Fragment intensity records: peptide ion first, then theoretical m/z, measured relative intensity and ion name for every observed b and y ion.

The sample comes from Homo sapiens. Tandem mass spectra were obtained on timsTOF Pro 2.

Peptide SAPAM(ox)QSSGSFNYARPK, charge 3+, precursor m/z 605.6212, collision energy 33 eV
(244.166 31) "y2"
(317.687 65) "y5++"
(327.166 93) "b4"
(374.709 69) "y6++"
(448.243 39) "y7++"
(471.304 100) "y4"
(520.270 52) "y9++"
(602.260 51) "b6"
(607.302 42) "y11++"
(634.367 56) "y5"
(671.331 38) "y12++"
(744.849 79) "y13++"
(748.410 42) "y6"
(780.367 15) "y14++"
(828.894 57) "y15++"
(864.412 32) "y16++"
(895.478 38) "y7"
(920.378 32) "b10"
(982.510 45) "y8"
(1039.532 10) "y9"

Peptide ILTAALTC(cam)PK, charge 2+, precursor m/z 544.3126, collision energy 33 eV
(244.166 36) "y2"
(404.196 27) "y3"
(470.297 19) "b5"
(505.244 100) "y4"
(618.328 36) "y5"
(689.365 76) "y6"
(760.402 70) "y7"
(844.460 33) "b8"
(861.450 87) "y8"
(974.534 34) "y9"

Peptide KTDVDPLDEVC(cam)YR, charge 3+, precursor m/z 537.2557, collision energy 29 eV
(338.182 32) "y2"
(442.722 62) "b8++"
(444.245 59) "b4"
(498.213 74) "y3"
(559.272 45) "b5"
(597.281 100) "y4"
(633.295 19) "y10++"
(656.325 66) "b6"
(726.324 33) "y5"
(769.409 43) "b7"
(841.351 31) "y6"
(884.436 32) "b8"
(954.435 31) "y7"
(1013.479 23) "b9"

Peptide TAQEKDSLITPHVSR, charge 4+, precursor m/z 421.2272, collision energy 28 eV
(298.169 40) "y5++"
(301.151 42) "b3"
(361.219 48) "y3"
(405.235 15) "y7++"
(498.278 82) "y4"
(505.293 21) "y9++"
(558.288 5) "b5"
(562.807 45) "y10++"
(595.331 100) "y5"
(661.341 26) "b12++"
(696.379 23) "y6"
(760.347 61) "b7"
(809.463 27) "y7"
(873.431 28) "b8"
(1009.579 25) "y9"

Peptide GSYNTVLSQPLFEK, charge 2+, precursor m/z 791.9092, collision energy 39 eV
(276.155 62) "y2"
(308.124 89) "b3"
(423.224 42) "y3"
(523.215 100) "b5"
(622.283 42) "b6"
(633.361 60) "y5"
(735.367 45) "b7"
(761.419 41) "y6"
(848.451 41) "y7"
(950.458 36) "b9"
(961.535 75) "y8"
(1060.604 18) "y9"
(1160.595 21) "b11"
(1161.651 57) "y10"

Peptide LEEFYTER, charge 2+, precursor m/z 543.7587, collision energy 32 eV
(243.134 33) "b2"
(372.177 30) "b3"
(405.209 15) "y3"
(568.273 31) "y4"
(715.341 49) "y5"
(844.384 100) "y6"
(973.426 29) "y7"

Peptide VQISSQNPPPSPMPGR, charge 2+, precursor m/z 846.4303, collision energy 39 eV
(228.134 77) "b2"
(329.193 100) "y3"
(341.218 64) "b3"
(428.250 43) "b4"
(515.282 56) "b5"
(557.286 52) "y5"
(643.341 59) "b6"
(644.318 35) "y6"
(741.371 52) "y7"
(757.384 52) "b7"
(838.424 36) "y8"
(854.437 25) "b8"
(935.477 80) "y9"
(1049.520 34) "y10"
(1177.578 38) "y11"
(1264.610 19) "y12"

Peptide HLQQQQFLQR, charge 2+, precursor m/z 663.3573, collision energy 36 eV
(251.150 71) "b2"
(379.209 26) "b3"
(563.330 100) "y4"
(819.447 44) "y6"
(910.453 52) "b7"
(947.506 32) "y7"
(1075.564 50) "y8"

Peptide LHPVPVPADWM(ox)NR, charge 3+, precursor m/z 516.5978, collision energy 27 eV
(251.150 22) "b2"
(311.642 15) "y4++"
(348.203 22) "b3"
(436.197 27) "y3"
(447.271 76) "b4"
(453.200 45) "y7++"
(544.324 30) "b5"
(622.277 37) "y4"
(643.393 100) "b6"
(649.322 17) "y11++"
(737.304 46) "y5"
(808.341 21) "y6"
(811.482 18) "b8"
(905.393 25) "y7"

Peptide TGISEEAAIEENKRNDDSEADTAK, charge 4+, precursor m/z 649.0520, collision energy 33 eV
(218.150 66) "y2"
(319.198 100) "y3"
(359.193 29) "b4"
(434.225 32) "y4"
(488.235 24) "b5"
(617.278 26) "b6"
(688.315 22) "b7"
(721.336 67) "y7"
(732.340 31) "y13++"
(759.352 25) "b8"
(796.861 42) "y14++"
(861.382 94) "y15++"
(879.419 31) "b16++"
(917.924 28) "y16++"
(953.443 36) "y17++"
(980.448 29) "b18++"
(988.961 35) "y18++"
(1053.483 61) "y19++"
(1065.433 21) "y10"
(1118.004 26) "y20++"
(1188.525 25) "b22++"

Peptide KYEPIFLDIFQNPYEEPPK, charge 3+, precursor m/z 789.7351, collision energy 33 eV
(244.166 58) "y2"
(341.218 58) "y3"
(421.208 64) "b3"
(446.252 73) "b7++"
(470.261 51) "y4"
(487.235 89) "y8++"
(503.766 71) "b8++"
(551.264 40) "y9++"
(681.340 41) "y11++"
(697.871 56) "b11++"
(762.367 21) "y6"
(778.413 63) "b6"
(803.419 58) "b13++"
(859.420 100) "y7"
(868.930 30) "y14++"
(891.497 43) "b7"
(949.472 82) "b15++"
(973.463 77) "y8"
(1006.524 48) "b8"
(1101.521 32) "y9"
(1248.589 25) "y10"
(1394.735 46) "b11"